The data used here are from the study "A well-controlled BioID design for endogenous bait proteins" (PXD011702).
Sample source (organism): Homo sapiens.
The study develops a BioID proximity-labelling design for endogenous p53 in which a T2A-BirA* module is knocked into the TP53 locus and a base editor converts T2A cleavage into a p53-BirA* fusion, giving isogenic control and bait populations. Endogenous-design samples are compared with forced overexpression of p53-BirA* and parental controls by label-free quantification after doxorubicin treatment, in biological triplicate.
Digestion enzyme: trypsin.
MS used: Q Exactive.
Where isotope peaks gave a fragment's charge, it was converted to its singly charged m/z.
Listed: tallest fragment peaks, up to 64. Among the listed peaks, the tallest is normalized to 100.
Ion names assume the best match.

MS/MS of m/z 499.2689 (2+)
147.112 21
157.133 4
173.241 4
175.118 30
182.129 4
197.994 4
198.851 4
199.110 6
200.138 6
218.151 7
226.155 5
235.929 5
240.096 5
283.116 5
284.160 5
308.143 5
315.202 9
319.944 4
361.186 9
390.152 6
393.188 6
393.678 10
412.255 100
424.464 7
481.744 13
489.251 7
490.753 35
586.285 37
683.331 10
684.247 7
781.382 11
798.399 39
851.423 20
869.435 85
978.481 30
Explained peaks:
- 147.11: y1
- 218.15: y2
- 315.20: y3
- 412.26: y4
- 798.40: y7
- 869.44: y8
- 200.14: b2
- 586.29: b5
- 683.33: b6
- 851.42: b8
- 781.38: y7-17
- 182.13: b2-18
- 490.75: prec-17(2+)
Candidate sequences:
#1 KAQEEPPAK, 0.99
Precursor error: -0.8 ppm
Intensity explained: 68%
Cleavages seen: 6 of 8
Observed mass: 996.523 Da
Termini: one end was not made by the enzyme
Order not fixed by the main ion series: Q3-E5